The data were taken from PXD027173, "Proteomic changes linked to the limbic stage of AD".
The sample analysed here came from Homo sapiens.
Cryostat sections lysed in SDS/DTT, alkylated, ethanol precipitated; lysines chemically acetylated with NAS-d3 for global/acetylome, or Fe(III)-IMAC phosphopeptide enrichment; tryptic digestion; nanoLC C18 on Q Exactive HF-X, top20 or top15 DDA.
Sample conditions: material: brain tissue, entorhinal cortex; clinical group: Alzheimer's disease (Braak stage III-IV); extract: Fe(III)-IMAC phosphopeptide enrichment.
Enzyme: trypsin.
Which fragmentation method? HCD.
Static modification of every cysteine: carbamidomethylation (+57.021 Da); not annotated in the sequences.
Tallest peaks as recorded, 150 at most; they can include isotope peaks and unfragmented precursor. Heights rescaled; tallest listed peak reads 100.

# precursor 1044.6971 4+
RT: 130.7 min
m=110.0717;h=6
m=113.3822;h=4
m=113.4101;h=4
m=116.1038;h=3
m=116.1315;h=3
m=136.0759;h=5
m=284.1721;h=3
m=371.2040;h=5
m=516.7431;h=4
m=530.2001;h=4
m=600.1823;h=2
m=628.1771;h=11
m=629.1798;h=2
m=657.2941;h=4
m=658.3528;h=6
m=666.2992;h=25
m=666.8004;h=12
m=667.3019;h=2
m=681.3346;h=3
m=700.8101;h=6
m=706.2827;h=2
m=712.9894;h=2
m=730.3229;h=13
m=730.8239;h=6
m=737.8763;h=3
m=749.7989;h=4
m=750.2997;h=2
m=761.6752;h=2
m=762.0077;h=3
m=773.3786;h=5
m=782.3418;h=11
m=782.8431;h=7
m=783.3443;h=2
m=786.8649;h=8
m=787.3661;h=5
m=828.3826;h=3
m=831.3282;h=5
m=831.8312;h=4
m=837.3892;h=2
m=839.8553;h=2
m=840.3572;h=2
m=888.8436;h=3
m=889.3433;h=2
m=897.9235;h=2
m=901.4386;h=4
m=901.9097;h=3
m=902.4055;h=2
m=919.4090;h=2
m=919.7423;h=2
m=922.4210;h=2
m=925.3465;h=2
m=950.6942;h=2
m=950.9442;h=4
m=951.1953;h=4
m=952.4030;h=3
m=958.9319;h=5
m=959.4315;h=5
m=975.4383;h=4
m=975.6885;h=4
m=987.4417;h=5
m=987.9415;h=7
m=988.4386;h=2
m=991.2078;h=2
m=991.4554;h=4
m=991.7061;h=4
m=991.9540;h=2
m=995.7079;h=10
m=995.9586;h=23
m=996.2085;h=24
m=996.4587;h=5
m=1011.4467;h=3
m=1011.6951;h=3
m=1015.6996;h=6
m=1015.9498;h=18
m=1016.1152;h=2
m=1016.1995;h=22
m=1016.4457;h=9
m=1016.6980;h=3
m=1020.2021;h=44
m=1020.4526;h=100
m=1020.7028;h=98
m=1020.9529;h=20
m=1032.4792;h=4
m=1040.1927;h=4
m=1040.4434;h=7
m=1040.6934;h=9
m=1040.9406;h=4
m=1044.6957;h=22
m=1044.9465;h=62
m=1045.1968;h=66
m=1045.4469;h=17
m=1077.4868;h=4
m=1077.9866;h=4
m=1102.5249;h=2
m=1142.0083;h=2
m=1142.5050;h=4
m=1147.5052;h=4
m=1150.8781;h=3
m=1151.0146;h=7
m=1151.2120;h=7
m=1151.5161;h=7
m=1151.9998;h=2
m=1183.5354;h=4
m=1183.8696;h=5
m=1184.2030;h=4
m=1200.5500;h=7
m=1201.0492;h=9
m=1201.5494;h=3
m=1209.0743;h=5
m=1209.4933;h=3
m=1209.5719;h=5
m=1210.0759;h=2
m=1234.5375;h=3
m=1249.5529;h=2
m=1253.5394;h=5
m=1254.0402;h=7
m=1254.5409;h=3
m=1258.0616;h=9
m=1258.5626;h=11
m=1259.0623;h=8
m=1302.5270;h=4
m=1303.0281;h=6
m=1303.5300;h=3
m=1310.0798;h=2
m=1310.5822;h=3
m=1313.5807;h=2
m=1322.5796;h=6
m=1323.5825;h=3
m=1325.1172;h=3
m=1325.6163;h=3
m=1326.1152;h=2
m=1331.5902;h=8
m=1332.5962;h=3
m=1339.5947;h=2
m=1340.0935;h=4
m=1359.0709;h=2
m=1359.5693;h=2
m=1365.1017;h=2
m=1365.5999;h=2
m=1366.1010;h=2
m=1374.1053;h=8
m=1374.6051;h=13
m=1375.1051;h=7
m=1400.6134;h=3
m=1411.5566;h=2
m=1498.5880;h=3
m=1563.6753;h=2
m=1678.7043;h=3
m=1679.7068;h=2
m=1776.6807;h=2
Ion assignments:
  284.1721 y2+
  371.2040 y3+
  658.3528 y6+
  773.3786 y7+
  901.4386 y8+
  1032.4792 y9+
  516.7431 y9++
  1147.5052 y10+
  1234.5375 y11+
  1331.5902 y12+
  666.2992 y12++
  1498.5880 y13+
  749.7989 y13++
  831.3282 y14++
  1776.6807 y15+
  888.8436 y15++
  1302.5270 y23++
  1359.0709 y24++
  1183.5354 y33+++
  628.1771 b5+
  925.3465 b8+
  1209.4933 b12+
  1322.5796 b13+
  730.3229 b14++
  786.8649 b15++
  837.3892 b16++
  901.9097 b17++
  958.9319 b18++
  987.4417 b19++
  1151.0146 b22++
  1200.5500 b23++
  1258.0616 b24++
  1339.5947 b25++
  1313.5807 y12-H2O+
  657.2941 y12-H2O++
  1400.6134 y13-H3PO4+
  700.8101 y13-H3PO4++
  1563.6753 y14-H3PO4+
  782.3418 y14-H3PO4++
  1678.7043 y15-H3PO4+
  839.8553 y15-H3PO4++
  1253.5394 y23-H3PO4++
  1310.0798 y24-H3PO4++
  530.2001 b5-H3PO4+
  681.3346 b14-H3PO4++
  737.8763 b15-H3PO4++
  828.3826 b16-H2O++
  1077.4868 b21-H2O++
  1142.0083 b22-H2O++
  1142.5050 b22-NH3++
  1209.0743 b24-H3PO4++
  1249.5529 b24-NH3++
  1374.1053 b26-H3PO4++
  600.1823 a5+
  1020.2021 prec-H3PO4++++
  1040.1927 prec-H2O++++
  1040.4434 prec-NH3++++
  1044.6957 prec++++
  110.0717 imm. H
  136.0759 imm. Y
  629.1798 b5+ iso1
  666.8004 y12++ iso1
  667.3019 y12++ iso2
  730.8239 b14++ iso1
  750.2997 y13++ iso1
  782.8431 y14-H3PO4++ iso1
  783.3443 y14-H3PO4++ iso2
  787.3661 b15++ iso1
  831.8312 y14++ iso1
  840.3572 y15-H3PO4++ iso1
  889.3433 y15++ iso1
  902.4055 b17++ iso1
  959.4315 b18++ iso1
  987.9415 b19++ iso1
  988.4386 b19++ iso2
  1020.4526 prec-H3PO4++++ iso1
  1020.7028 prec-H3PO4++++ iso2
  1020.9529 prec-H3PO4++++ iso3
  1040.6934 prec-NH3++++ iso1
  1040.9406 prec-NH3++++ iso2
  1044.9465 prec++++ iso1
  1045.1968 prec++++ iso2
  1045.4469 prec++++ iso3
  1077.9866 b21-H2O++ iso1
  1151.5161 b22++ iso1
  1183.8696 y33+++ iso1
  1184.2030 y33+++ iso2
  1201.0492 b23++ iso1
  1201.5494 b23++ iso2
  1209.5719 b24-H3PO4++ iso1
  1210.0759 b24-H3PO4++ iso2
  1254.0402 y23-H3PO4++ iso1
  1254.5409 y23-H3PO4++ iso2
  1258.5626 b24++ iso1
  1259.0623 b24++ iso2
  1303.0281 y23++ iso1
  1303.5300 y23++ iso2
  1310.5822 y24-H3PO4++ iso1
  1323.5825 b13+ iso1
  1332.5962 y12+ iso1
  1340.0935 b25++ iso1
  1359.5693 y24++ iso1
  1374.6051 b26-H3PO4++ iso1
  1375.1051 b26-H3PO4++ iso2
  1679.7068 y15-H3PO4+ iso1
Matches:
1. (pyro)-QS(ph)PDHPTVGAGVLHITENGPTEVDYS(ph)PSDMQDSSLSHK (confidence 0.98)
Calculated monoisotopic mass: 4174.7504 Da | From protein: Microtubule-associated protein 1B (MAP1B, P46821) | Precursor neutral mass: 4174.759 Da | Residues whose order the peaks leave open: Q1-H5, P6-V8, G9-V12, P20-E22, S33-L35, H37-K38